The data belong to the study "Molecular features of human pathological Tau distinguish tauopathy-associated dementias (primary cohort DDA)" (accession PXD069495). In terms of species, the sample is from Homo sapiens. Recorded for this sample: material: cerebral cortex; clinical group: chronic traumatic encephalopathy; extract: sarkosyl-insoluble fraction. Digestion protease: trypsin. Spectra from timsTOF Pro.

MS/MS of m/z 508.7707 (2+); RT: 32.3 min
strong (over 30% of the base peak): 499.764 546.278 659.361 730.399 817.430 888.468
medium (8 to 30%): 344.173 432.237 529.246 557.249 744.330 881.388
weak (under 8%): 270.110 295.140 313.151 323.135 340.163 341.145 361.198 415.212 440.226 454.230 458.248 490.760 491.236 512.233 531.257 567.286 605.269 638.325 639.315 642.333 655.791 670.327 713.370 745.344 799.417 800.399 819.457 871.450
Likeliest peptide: QASALNAWR 99%
Mods: none
Calculated mass: 1015.5199 Da
Explained intensity: 83%
From protein: Fructose-bisphosphate aldolase C (ALDOC, P09972)
Position in protein: 307-315
Measured neutral mass: 1015.527 Da
Termini: one end was not made by the enzyme
Order not shown by the fragments: W8-R9
Peak annotations:
361.198 y2
432.237 y3
546.278 y4
659.361 y5
730.399 y6
817.430 y7
888.468 y8
344.173 y2-NH3
415.212 y3-NH3
529.246 y4-NH3
642.333 y5-NH3
713.370 y6-NH3
799.417 y7-H2O
800.399 y7-NH3
871.450 y8-NH3
270.110 b3-NH3
340.163 b4-H2O
341.145 b4-NH3
454.230 b5-NH3
567.286 b6-H2O
638.325 b7-H2O
639.315 b7-NH3
499.764 prec-H2O++